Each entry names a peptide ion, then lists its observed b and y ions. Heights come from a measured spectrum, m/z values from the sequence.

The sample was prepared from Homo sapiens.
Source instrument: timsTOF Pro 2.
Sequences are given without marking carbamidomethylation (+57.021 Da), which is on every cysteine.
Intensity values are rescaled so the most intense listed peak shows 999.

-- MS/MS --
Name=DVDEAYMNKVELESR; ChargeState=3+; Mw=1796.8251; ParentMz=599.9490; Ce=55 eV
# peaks
215.103(375) = b2
262.151(786) = y2
330.130(463) = b3
391.194(470) = y3
430.745(617) = y7++
459.172(602) = b4
504.278(999) = y4
530.209(389) = b5
553.287(624) = y9++
633.320(845) = y5
634.819(800) = y10++
670.337(514) = y11++
732.389(779) = y6
792.372(727) = y13++
860.484(316) = y7
974.527(309) = y8
1105.567(441) = y9
1268.630(330) = y10
1339.667(242) = y11

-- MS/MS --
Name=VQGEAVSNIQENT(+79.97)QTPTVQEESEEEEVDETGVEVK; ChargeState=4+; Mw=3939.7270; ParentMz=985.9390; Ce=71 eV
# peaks
228.134(413) = b2
246.181(293) = y2
285.156(293) = b3
375.224(806) = y3
381.206(460) = y7++
414.198(539) = b4
474.292(653) = y4
485.235(373) = b5
531.314(613) = y5
584.304(260) = b6
632.361(879) = y6
671.336(233) = b7
761.404(999) = y7
785.379(320) = b8
854.376(333) = y15++
876.431(739) = y8
898.463(440) = b9
975.499(719) = y9
1026.521(526) = b10
1104.542(320) = y10
1155.564(340) = b11
1233.584(546) = y11
1269.607(146) = b12
1336.571(306) = y23++
1362.627(60) = y12
1491.670(133) = y13
1679.727(393) = b15

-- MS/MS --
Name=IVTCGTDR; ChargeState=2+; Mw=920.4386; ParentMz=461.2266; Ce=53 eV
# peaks
175.119(253) = y1
290.146(253) = y2
391.194(296) = y3
448.215(999) = y4
608.246(303) = y5
709.293(663) = y6
808.362(300) = y7

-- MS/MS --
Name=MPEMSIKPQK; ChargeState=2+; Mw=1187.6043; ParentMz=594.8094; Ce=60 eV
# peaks
229.101(362) = b2
275.171(661) = y2
358.143(778) = b3
372.224(999) = y3
500.319(859) = y4
576.216(116) = b5
613.403(215) = y5
700.435(411) = y6
831.476(352) = y7
914.447(144) = b8
960.518(394) = y8
1057.571(183) = y9

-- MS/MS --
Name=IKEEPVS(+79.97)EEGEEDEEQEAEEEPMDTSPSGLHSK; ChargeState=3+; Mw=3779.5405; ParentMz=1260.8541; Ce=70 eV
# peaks
234.145(353) = y2
371.204(442) = y3
371.229(401) = b3
484.288(347) = y4
500.271(442) = b4
514.754(557) = y10++
541.309(347) = y5
580.274(428) = y11++
628.341(598) = y6
628.801(999) = y12++
696.393(320) = b6
718.795(415) = b12++
725.394(856) = y7
757.843(313) = y14++
812.426(476) = y8
857.883(197) = y16++
863.391(211) = b7
913.474(333) = y9
922.404(353) = y17++
969.380(285) = b16++
986.434(320) = y18++
992.434(353) = b8
1028.501(320) = y10
1115.476(489) = y20++
1121.476(211) = b9
1159.541(150) = y11
1198.463(503) = b20++
1256.594(190) = y12
1262.984(686) = b21++
1311.510(279) = b22++
1330.543(156) = y24++
1385.637(163) = y13
1395.064(387) = y25++
1434.544(449) = b24++
1436.583(61) = b12
1459.586(61) = y26++
1514.679(231) = y14
1528.584(279) = b26++
1551.610(177) = b13
1592.619(367) = y28++
1641.145(224) = y29++
1643.722(122) = y15
1937.754(68) = b16

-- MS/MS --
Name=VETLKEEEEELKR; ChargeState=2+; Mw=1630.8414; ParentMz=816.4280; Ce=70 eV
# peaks
229.118(878) = b2
330.166(688) = b3
416.298(999) = y3
545.341(446) = y4
700.388(661) = b6
803.426(567) = y6
932.468(432) = y7
1061.511(594) = y8
1189.606(459) = y9
1302.690(257) = y10
1403.738(607) = y11
1457.737(405) = b12